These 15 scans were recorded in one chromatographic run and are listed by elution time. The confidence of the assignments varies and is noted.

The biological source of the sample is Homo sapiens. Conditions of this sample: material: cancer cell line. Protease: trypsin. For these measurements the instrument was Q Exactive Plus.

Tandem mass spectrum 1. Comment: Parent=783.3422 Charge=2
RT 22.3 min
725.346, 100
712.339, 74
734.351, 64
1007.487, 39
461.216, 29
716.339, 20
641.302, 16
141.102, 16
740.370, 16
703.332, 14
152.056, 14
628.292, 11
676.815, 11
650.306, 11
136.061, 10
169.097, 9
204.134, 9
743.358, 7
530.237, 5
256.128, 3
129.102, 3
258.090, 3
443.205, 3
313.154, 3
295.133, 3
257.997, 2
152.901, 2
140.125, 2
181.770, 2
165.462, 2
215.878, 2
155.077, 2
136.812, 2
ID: PASGPSSRPTS(ph)PC(cam)GK (confidence 95%)
Precursor error: -0.4 ppm
What each peak is: 129.102 is y1-H2O+, 141.102 is a2+, 169.097 is b2+, 204.134 is y2+, 256.128 is b3+, 258.090 is internal PC(cam), 313.154 is b4+, 443.205 is y4-H2O+, 461.216 is y4+, 530.237 is y5-H3PO4+, 650.306 is y13-H3PO4++, 734.351 is precursor-H3PO4++, 740.370 is b8+, 1007.487 is b11-H3PO4+

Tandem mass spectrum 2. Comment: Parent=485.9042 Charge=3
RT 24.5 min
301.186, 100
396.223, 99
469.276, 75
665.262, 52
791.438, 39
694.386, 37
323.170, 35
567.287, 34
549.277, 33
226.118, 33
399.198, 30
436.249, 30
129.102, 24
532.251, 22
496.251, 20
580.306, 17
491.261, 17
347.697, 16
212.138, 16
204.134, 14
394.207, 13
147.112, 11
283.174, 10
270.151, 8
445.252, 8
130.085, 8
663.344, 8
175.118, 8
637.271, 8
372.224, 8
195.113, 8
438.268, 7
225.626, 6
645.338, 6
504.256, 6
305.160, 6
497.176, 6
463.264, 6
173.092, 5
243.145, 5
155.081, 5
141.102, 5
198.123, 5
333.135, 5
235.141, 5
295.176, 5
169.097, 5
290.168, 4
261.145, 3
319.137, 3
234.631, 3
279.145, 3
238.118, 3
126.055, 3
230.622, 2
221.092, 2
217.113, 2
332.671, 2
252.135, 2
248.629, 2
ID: KNSS(ph)PAPPQPAPGK (confidence 70%); or KNS(ph)SPAPPQPAPGK (confidence 30%)
Same sequence; the site is what is uncertain.
What each peak is (first sequence): 129.102 is y1-H2O+, 130.085 is y1-NH3+, 141.102 is internal PA-CO, 147.112 is y1+, 155.081 is internal PG, 169.097 is internal PA, 195.113 is internal PP, 204.134 is y2+, 226.118 is b2-NH3+, 235.141 is y5++, 243.145 is b2+, 248.629 is b5-H3PO4++, 283.174 is y3-H2O+, 301.186 is y3+, 323.170 is internal PPQ, 332.671 is b7-H3PO4++, 333.135 is b6++, 347.697 is y7++, 372.224 is y4+, 394.207 is internal APPQ, 396.223 is y8++, 399.198 is b4-H3PO4+, 469.276 is y5+, 491.261 is internal PAPPQ, 496.251 is b5-H3PO4+, 497.176 is b4+, 567.287 is b6-H3PO4+, 580.306 is y6-NH3+, 637.271 is a6+, 665.262 is b6+, 694.386 is y7+, 791.438 is y8+

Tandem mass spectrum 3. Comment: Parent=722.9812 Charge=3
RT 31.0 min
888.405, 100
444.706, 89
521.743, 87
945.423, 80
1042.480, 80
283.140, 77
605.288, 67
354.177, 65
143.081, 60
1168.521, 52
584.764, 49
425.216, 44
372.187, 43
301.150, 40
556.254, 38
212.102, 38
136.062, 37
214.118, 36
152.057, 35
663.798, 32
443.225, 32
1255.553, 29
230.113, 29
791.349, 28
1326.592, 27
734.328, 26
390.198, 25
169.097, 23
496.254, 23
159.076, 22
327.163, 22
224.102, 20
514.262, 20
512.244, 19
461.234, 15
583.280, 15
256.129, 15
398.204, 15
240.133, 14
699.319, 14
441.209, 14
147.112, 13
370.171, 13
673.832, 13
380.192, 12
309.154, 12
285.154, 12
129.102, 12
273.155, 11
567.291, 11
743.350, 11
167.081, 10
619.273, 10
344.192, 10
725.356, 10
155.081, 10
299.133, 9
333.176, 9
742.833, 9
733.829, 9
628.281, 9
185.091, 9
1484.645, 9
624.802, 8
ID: AAASAAAASAASGS(ph)PGPGEGSAGGEK (confidence 98%)
Precursor error: -0.4 ppm
What each peak is: 129.102 is y1-H2O+, 143.081 is b2+, 147.112 is y1+, 155.081 is internal PG, 159.076 is internal AS, 212.102 is internal GPG, 214.118 is b3+, 230.113 is internal AAS, 273.155 is a4+, 283.140 is b4-H2O+, 285.154 is internal AAAA, 301.150 is b4+, 309.154 is internal PGPG, 333.176 is y3+, 344.192 is a5+, 354.177 is b5-H2O+, 372.187 is b5+, 390.198 is y4+, 425.216 is b6-H2O+, 443.225 is b6+, 444.706 is y10++, 461.234 is y5+, 496.254 is b7-H2O+, 514.262 is b7+, 521.743 is y12++, 556.254 is y13-H3PO4++, 567.291 is b8-H2O+, 584.764 is y14-H3PO4++, 605.288 is y7+, 628.281 is y15-H3PO4++, 663.798 is y16-H3PO4++, 699.319 is y17-H3PO4++, 725.356 is b10-H2O+, 734.328 is y8+, 742.833 is y18-H3PO4++, 791.349 is y9+, 888.405 is y10+, 945.423 is y11+, 1042.480 is y12+, 1168.521 is y14-H3PO4+, 1255.553 is y15-H3PO4+, 1326.592 is y16-H3PO4+

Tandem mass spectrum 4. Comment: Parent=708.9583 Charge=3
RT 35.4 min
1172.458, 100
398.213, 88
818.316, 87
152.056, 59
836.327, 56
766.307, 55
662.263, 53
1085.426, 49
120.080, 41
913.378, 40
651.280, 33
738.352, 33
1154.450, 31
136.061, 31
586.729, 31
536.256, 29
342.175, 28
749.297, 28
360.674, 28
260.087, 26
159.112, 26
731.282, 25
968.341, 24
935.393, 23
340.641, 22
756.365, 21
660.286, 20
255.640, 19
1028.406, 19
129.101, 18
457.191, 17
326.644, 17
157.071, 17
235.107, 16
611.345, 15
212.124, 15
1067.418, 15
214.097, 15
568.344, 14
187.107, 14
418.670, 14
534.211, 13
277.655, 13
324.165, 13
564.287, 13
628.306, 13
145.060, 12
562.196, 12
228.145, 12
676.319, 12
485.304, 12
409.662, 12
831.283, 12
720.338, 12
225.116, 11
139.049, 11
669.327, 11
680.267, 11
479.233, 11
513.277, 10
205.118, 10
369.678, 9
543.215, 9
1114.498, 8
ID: RATS(ph)PSSSVSGDFDDGHHSV (confidence 80%); or RAT(ph)SPSSSVSGDFDDGHHSV (confidence 15%); or RATSPS(ph)SSVSGDFDDGHHSV (confidence 5%)
Same sequence; the site is what is uncertain.
What each peak is (first sequence): 120.080 is immonium F, 145.060 is internal SG, 187.107 is y2-H2O+, 205.118 is y2+, 228.145 is b2+, 260.087 is internal SGD, 324.165 is y3-H2O+, 340.641 is b6++, 342.175 is y3+, 398.213 is b4-H3PO4+, 418.670 is b8-H2O++, 457.191 is y8++, 479.233 is y4+, 534.211 is y10-H2O++, 536.256 is y5+, 543.215 is y10++, 586.729 is y11++, 651.280 is y6+, 662.263 is b6-H2O+, 669.327 is b7-H3PO4+, 680.267 is b6+, 749.297 is b7-H2O+, 756.365 is b8-H3PO4+, 766.307 is y7+, 836.327 is b8-H2O+, 913.378 is y8+, 935.393 is b9-H2O+, 1028.406 is y9+, 1067.418 is y10-H2O+, 1085.426 is y10+, 1114.498 is b12-H3PO4+, 1154.450 is y11-H2O+, 1172.458 is y11+

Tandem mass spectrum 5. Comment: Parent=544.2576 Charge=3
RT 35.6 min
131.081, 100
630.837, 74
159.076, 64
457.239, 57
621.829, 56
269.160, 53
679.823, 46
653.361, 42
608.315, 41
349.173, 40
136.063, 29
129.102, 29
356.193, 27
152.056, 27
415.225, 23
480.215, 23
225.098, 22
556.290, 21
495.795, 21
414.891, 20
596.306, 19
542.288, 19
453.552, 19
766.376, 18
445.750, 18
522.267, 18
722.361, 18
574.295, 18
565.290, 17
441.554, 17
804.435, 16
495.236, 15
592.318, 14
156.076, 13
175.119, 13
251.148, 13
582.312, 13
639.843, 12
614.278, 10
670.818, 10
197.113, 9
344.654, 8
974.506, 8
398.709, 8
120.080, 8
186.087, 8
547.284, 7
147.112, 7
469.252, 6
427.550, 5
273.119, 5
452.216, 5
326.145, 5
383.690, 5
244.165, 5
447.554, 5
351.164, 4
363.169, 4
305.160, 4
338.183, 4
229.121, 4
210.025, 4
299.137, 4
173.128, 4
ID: SANPTRPSS(ph)PVTSHI (confidence 75%); or SANPTRPS(ph)SPVTSHI (confidence 20%)
Same sequence; the site is what is uncertain.
What each peak is (first sequence): 131.081 is a2+, 159.076 is b2+, 229.121 is y4++, 251.148 is y2-H2O+, 269.160 is y2+, 273.119 is b3+, 305.160 is b6-H2O++, 326.145 is internal TSH, 338.183 is y3-H2O+, 356.193 is y3+, 453.552 is y12+++, 457.239 is y4+, 469.252 is internal NPTR, 522.267 is internal PVTSH, 582.312 is y11-H3PO4++, 630.837 is y12-H3PO4++, 653.361 is y6+, 670.818 is y12-H2O++, 679.823 is y12++

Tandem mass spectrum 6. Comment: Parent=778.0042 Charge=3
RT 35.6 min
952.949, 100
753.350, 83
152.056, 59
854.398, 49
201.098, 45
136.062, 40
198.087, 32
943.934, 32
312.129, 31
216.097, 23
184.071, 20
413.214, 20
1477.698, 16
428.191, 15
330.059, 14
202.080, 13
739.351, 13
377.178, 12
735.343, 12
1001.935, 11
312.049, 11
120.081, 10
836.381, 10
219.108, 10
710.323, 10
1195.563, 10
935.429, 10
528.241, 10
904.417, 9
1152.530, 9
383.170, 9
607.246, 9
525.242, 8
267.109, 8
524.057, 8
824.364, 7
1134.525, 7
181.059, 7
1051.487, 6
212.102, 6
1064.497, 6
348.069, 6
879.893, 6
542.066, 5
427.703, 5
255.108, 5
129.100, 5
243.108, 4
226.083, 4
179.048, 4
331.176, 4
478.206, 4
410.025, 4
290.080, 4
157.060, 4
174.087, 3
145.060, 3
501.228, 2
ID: GGSQPGGFS(ph)PGQNQVTPQDHEK (confidence 90%)
Precursor error: -0.4 ppm; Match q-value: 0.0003
What each peak is: 120.081 is immonium F, 129.100 is y1-H2O+, 145.060 is internal GS, 174.087 is a3+, 184.071 is b3-H2O+, 198.087 is internal SQ-H2O, 202.080 is b3+, 212.102 is internal PGG, 216.097 is internal SQ, 243.108 is internal QN, 267.109 is internal HE, 312.129 is b4-H2O+, 377.178 is y6++, 413.214 is y3+, 427.703 is y7++, 478.206 is internal PQDH, 525.242 is internal PGQNQ, 528.241 is y4+, 607.246 is internal PQDHE, 735.343 is y6-H2O+, 739.351 is y13++, 753.350 is y6+, 836.381 is y7-H2O+, 854.398 is y7+, 904.417 is y17-H3PO4++, 952.949 is y18-H3PO4++, 1001.935 is y18++, 1064.497 is y9-NH3+, 1195.563 is y10+, 1477.698 is y13+

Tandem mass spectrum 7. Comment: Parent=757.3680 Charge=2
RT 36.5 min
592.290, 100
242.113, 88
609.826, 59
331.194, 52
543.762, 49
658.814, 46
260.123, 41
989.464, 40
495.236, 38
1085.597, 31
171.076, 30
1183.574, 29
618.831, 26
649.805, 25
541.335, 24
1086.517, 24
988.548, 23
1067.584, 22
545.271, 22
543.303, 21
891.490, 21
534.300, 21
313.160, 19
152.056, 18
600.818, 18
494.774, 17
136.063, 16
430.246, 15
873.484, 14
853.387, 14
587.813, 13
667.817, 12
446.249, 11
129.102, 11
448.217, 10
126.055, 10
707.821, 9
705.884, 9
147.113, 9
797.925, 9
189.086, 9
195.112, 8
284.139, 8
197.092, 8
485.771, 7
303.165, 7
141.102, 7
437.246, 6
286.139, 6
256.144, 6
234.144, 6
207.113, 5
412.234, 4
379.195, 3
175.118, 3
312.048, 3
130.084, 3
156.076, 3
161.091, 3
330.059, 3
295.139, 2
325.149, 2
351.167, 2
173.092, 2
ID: STAAPPPPSS(ph)PLPSK (confidence 70%); or STAAPPPPS(ph)SPLPSK (confidence 25%)
Same sequence; the site is what is uncertain.
What each peak is (first sequence): 129.102 is y1-H2O+, 130.084 is y1-NH3+, 147.113 is y1+, 161.091 is a2+, 171.076 is b2-H2O+, 173.092 is internal TA, 189.086 is b2+, 195.112 is internal PP, 234.144 is y2+, 242.113 is b3-H2O+, 260.123 is b3+, 331.194 is y3+, 379.195 is internal PPPS, 446.249 is y9-H3PO4++, 494.774 is y10-H3PO4++, 495.236 is y9++, 541.335 is y5+, 543.303 is y11-H3PO4++, 543.762 is y10++, 592.290 is y11++, 891.490 is y9-H3PO4+, 988.548 is y10-H3PO4+, 989.464 is y9+, 1085.597 is y11-H3PO4+, 1086.517 is y10+, 1183.574 is y11+

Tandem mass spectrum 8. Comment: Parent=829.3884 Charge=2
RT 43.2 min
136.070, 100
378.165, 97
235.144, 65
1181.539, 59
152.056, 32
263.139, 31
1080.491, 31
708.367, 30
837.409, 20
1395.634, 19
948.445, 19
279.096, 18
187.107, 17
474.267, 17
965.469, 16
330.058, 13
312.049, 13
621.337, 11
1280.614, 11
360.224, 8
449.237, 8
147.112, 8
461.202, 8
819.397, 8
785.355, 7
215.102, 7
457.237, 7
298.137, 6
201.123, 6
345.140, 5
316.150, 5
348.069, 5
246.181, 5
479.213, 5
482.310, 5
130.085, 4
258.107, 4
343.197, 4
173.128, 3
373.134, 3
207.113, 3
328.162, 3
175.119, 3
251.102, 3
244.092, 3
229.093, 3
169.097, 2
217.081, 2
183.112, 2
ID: VYDVTDQESFNNVK (confidence 99%)
Precursor error: -0.5 ppm; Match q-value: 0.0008
What each peak is: 130.085 is y1-NH3+, 147.112 is y1+, 173.128 is internal VT-CO, 183.112 is internal VT-H2O, 187.107 is internal DV-CO, 201.123 is internal VT, 215.102 is internal DV, 217.081 is internal TD, 229.093 is internal NN, 235.144 is a2+, 244.092 is internal DQ, 246.181 is y2+, 251.102 is internal YD-CO, 258.107 is internal QE, 263.139 is b2+, 279.096 is internal YD, 298.137 is internal DVT-H2O, 316.150 is internal DVT, 328.162 is internal NNV, 343.197 is y3-NH3+, 345.140 is internal TDQ, 360.224 is y3+, 373.134 is internal DQE, 378.165 is b3+, 457.237 is y4-NH3+, 474.267 is y4+, 479.213 is internal YDVT, 621.337 is y5+, 708.367 is y6+, 819.397 is y7-H2O+, 837.409 is y7+, 948.445 is y8-NH3+, 965.469 is y8+, 1080.491 is y9+, 1181.539 is y10+, 1280.614 is y11+, 1395.634 is y12+

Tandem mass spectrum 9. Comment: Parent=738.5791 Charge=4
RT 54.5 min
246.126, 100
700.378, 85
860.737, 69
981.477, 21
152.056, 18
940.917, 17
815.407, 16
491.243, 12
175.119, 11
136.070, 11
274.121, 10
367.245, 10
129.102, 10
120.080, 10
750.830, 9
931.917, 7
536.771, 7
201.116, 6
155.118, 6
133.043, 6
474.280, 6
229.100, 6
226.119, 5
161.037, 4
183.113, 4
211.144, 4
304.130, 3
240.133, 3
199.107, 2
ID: C(cam)LPLRPQEMEVDS(ph)EDEKDPEWLR (confidence 90%)
Precursor error: -0.2 ppm; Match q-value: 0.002
What each peak is: 133.043 is a1+, 175.119 is y1+, 211.144 is internal LP, 226.119 is internal PQ, 246.126 is a2+, 274.121 is b2+, 367.245 is internal PLR, 474.280 is y3+, 536.771 is y8++, 700.378 is y5+, 750.830 is y12-H3PO4++, 815.407 is y6+

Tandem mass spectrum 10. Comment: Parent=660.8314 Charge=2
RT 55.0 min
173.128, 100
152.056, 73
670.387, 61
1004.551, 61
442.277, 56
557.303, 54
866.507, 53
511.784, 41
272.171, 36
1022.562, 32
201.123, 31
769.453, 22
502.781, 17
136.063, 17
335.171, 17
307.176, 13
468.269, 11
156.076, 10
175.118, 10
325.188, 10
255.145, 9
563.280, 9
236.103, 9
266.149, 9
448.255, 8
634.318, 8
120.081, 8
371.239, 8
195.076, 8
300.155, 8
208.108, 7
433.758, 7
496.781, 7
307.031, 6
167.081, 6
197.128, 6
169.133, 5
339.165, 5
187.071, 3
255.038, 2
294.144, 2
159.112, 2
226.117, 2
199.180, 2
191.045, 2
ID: SISS(ph)PVLDAVPR (confidence 95%)
Precursor error: -0.3 ppm
What each peak is: 169.133 is internal PV-CO, 173.128 is a2+, 175.118 is y1+, 187.071 is internal DA, 197.128 is internal PV, 201.123 is b2+, 255.038 is internal SS(ph), 255.145 is y2-NH3+, 272.171 is y2+, 300.155 is internal LDA, 371.239 is y3+, 433.758 is y8++, 442.277 is y4+, 468.269 is y9-H3PO4++, 511.784 is y10-H3PO4++, 557.303 is y5+, 670.387 is y6+, 769.453 is y7+, 866.507 is y8+, 1022.562 is y10-H3PO4+

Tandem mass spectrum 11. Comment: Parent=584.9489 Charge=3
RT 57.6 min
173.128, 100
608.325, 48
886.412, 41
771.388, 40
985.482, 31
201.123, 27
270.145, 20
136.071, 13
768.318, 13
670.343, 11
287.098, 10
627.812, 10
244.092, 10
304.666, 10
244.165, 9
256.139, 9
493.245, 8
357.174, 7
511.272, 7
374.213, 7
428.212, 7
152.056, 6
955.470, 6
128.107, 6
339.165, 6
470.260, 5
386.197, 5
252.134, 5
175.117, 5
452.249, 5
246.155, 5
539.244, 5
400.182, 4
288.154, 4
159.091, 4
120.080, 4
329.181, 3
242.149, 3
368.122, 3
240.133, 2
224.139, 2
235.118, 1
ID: TVSLS(ph)SLVDYPHQAR (confidence 70%); or TVSLSS(ph)LVDYPHQAR (confidence 25%); or TVS(ph)LSSLVDYPHQAR (confidence 5%)
Same sequence; the site is what is uncertain.
What each peak is (first sequence): 173.128 is a2+, 175.117 is y1+, 201.123 is b2+, 235.118 is internal PH, 246.155 is y2+, 256.139 is y4++, 270.145 is b3-H2O+, 288.154 is b3+, 304.666 is y5++, 368.122 is internal SLS(ph), 374.213 is y3+, 386.197 is y6++, 470.260 is b5-H3PO4+, 493.245 is y8++, 511.272 is y4+, 608.325 is y5+, 627.812 is y11-H3PO4++, 771.388 is y6+, 886.412 is y7+, 985.482 is y8+

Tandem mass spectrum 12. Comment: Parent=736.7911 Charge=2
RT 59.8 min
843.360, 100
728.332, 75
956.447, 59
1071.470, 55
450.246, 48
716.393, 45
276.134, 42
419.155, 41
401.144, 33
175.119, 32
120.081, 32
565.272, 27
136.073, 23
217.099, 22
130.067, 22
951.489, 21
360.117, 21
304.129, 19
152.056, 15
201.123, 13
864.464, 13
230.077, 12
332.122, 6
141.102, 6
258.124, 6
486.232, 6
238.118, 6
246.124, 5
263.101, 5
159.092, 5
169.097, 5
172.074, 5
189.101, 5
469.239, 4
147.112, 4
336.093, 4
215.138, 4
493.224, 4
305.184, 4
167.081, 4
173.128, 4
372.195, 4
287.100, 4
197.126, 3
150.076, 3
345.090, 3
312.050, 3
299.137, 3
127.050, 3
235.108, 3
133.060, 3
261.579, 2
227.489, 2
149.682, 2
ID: S(ph)SFDLDYDFQR (confidence 50%); or SS(ph)FDLDYDFQR (confidence 45%)
Same sequence; the site is what is uncertain.
What each peak is (first sequence): 120.081 is immonium F, 136.073 is immonium Y, 175.119 is y1+, 217.099 is internal SF-H2O, 235.108 is internal SF, 263.101 is internal FD, 276.134 is internal FQ, 304.129 is b3-H3PO4+, 419.155 is b4-H3PO4+, 450.246 is y3+, 565.272 is y4+, 728.332 is y5+, 843.360 is y6+, 956.447 is y7+, 1071.470 is y8+

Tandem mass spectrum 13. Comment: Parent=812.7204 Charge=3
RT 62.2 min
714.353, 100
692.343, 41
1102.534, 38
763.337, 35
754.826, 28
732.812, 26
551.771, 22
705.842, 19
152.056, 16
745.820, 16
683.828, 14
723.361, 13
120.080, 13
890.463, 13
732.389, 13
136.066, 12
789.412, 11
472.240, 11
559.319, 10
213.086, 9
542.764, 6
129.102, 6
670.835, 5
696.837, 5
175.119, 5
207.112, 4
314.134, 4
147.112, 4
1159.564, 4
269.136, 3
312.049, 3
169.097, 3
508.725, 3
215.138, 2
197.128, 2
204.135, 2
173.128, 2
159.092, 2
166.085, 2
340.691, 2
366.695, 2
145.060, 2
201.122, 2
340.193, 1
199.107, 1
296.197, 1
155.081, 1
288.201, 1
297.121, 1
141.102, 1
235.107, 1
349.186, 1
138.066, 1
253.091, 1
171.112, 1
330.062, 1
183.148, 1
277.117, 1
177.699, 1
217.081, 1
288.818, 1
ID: GSST(ph)PPGPIAALGM(ox)PDTGPGSSSLGK at M+1 (confidence 45%); or GSS(ph)TPPGPIAALGM(ox)PDTGPGSSSLGK at M+1 (confidence 25%); or something else (confidence 30%)
Same sequence; the site is what is uncertain.
What each peak is (first sequence): 129.102 is y1-H2O+, 145.060 is b2+, 147.112 is y1+, 204.135 is y2+, 314.134 is internal PDT, 349.186 is internal PPGP, 366.695 is y8++, 542.764 is y12-H2O++, 551.771 is y12++, 732.389 is y8+, 789.412 is y9+, 890.463 is y10+, 1102.534 is y12+

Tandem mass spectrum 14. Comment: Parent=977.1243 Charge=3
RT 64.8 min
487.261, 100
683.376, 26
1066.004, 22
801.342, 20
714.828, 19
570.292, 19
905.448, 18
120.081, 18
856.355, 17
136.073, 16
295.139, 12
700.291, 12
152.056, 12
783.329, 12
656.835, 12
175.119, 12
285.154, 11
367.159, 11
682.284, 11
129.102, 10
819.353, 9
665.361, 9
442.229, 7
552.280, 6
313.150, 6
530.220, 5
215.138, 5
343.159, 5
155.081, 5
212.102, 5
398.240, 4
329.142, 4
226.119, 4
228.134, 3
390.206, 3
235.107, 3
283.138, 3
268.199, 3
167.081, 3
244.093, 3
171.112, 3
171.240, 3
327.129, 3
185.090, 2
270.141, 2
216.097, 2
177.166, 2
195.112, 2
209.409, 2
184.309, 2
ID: LGDGVQLPPGDYSTTPGGTLFSTT(ph)PGGTR (confidence 40%); or LGDGVQLPPGDYSTTPGGTLFS(ph)TTPGGTR (confidence 40%); or LGDGVQLPPGDYSTTPGGTLFST(ph)TPGGTR (confidence 10%)
Same sequence; the site is what is uncertain.
What each peak is (first sequence): 120.081 is immonium F, 136.073 is immonium Y, 155.081 is internal PG, 171.112 is b2+, 175.119 is y1+, 195.112 is internal PP, 212.102 is internal PGG, 215.138 is internal TL, 216.097 is internal GGT, 228.134 is internal VQ, 235.107 is internal FS, 285.154 is internal GVQ, 313.150 is internal TPGG, 329.142 is internal GDGV, 343.159 is b4+, 367.159 is internal PPGD, 390.206 is y4+, 398.240 is internal GVQL, 442.229 is b5+, 487.261 is y5+, 530.220 is internal PPGDY, 552.280 is b6-H2O+, 570.292 is b6+, 665.361 is b7-H2O+, 683.376 is b7+, 714.828 is y14++, 856.355 is y8+, 905.448 is y9-H3PO4+

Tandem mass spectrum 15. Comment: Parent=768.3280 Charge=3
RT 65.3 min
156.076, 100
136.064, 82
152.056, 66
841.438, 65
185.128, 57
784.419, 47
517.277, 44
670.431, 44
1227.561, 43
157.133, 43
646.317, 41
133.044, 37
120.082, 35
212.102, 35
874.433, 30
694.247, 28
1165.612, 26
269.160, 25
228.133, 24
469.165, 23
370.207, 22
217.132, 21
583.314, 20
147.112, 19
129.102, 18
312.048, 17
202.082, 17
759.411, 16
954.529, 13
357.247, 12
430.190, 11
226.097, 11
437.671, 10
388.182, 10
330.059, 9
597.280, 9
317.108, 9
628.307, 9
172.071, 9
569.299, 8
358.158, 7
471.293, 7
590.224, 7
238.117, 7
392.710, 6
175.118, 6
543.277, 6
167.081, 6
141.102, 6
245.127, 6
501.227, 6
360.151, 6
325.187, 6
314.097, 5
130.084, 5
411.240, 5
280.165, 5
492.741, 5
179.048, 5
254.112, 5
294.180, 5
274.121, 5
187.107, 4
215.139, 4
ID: LAINSDLC(cam)C(cam)SS(ph)QDLEFTLH (confidence 45%); or LAINSDLC(cam)C(cam)S(ph)SQDLEFTLH (confidence 40%); or LAINS(ph)DLC(cam)C(cam)SSQDLEFTLH (confidence 5%)
Same sequence; the site is what is uncertain.
What each peak is (first sequence): 120.082 is immonium F, 133.044 is immonium C(cam), 156.076 is y1+, 157.133 is a2+, 185.128 is b2+, 269.160 is y2+, 317.108 is internal NSD, 358.158 is internal DLE, 370.207 is y3+, 430.190 is internal INSD, 492.741 is y8-H2O++, 517.277 is y4+, 597.280 is b6-NH3+, 628.307 is y5-H2O+, 646.317 is y5+, 759.411 is y6+, 874.433 is y7+